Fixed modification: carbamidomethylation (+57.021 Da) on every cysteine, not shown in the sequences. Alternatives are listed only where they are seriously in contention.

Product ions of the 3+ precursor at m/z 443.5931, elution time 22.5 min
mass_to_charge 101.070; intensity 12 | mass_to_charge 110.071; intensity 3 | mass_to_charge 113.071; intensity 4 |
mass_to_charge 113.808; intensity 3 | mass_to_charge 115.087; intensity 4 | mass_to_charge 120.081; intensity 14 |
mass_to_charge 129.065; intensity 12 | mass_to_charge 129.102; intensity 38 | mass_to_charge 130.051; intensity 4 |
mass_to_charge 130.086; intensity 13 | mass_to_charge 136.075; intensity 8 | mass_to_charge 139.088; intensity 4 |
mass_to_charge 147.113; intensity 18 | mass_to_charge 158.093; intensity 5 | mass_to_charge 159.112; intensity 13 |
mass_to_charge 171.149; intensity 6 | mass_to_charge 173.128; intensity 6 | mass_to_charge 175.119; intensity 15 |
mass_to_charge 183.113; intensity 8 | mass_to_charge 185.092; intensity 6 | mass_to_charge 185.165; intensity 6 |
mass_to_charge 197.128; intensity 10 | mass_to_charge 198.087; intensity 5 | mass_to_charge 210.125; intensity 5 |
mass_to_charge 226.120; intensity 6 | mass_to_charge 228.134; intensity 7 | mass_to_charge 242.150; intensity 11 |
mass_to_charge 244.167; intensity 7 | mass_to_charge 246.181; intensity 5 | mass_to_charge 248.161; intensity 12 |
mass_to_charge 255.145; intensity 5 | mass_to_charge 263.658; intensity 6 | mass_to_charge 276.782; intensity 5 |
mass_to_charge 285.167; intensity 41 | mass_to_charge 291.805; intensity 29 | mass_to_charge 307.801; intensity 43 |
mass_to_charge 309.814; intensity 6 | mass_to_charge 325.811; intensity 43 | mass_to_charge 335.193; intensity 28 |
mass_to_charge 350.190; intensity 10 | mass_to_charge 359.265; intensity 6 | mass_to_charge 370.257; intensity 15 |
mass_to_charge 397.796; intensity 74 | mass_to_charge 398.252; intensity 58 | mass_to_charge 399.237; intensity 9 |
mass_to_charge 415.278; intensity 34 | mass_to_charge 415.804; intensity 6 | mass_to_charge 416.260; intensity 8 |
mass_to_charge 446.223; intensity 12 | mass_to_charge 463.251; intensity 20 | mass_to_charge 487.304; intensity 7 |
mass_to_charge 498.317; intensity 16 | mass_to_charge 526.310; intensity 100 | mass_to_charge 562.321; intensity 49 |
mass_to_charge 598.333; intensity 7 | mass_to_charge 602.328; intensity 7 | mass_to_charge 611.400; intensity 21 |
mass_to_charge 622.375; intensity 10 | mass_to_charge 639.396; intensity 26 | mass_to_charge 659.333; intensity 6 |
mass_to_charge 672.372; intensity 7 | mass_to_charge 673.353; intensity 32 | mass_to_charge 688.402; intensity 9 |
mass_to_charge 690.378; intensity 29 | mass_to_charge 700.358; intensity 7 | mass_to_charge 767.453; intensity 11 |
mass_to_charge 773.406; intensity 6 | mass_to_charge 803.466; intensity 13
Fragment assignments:
- 147.113: y1
- 248.161: y2
- 335.193: y3
- 463.251: y4
- 562.321: y5
- 690.378: y6
- 803.466: y7
- 285.167: b2
- 398.252: b3
- 526.310: b4
- 263.658: b4(2+)
- 639.396: b5
- 767.453: b6
- 129.102: y1-18
- 130.086: y1-17
- 446.223: y4-17
- 672.372: y6-18
- 673.353: y6-17
- 255.145: b4-17(2+)
- 370.257: a3
- 498.317: a4
- 611.400: a5
- 228.134: internal QV
- 242.150: internal QL
- 101.070: imm Q
Peptide candidates: {"RQLQLQVQSTK": 0.99}
PTMs: none | Molecular formula: C56H101N19O18 | Calculated mass: 1327.7572 Da | Error: +0.2 ppm | Matched intensity: 55% | Bonds covered: 9 of 10 | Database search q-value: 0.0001 | Protein's organism: Pisum sativum | Neutral mass: 1327.757 Da | Order not shown by the fragments: R1-Q2

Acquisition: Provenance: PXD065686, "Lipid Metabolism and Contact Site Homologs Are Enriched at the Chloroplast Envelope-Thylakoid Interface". The sample originates from Lathyrus oleraceus. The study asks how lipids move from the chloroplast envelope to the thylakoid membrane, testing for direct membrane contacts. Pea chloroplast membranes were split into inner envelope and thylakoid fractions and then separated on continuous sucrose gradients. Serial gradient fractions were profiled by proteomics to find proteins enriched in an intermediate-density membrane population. Pea chloroplasts were lysed, and membranes were separated on discontinuous then continuous sucrose gradients. Fractions were TCA-precipitated, gel-loaded and digested in-gel with trypsin. Peptides were run by nano-LC-MS/MS on a CSH C18 column with an Orbitrap Eclipse and searched with Mascot. Experimental condition: material: chloroplast membrane fraction; extract: sucrose gradient membrane fraction, in-gel tryptic digest. Peptides were generated by digestion with trypsin. Source instrument: Orbitrap Eclipse.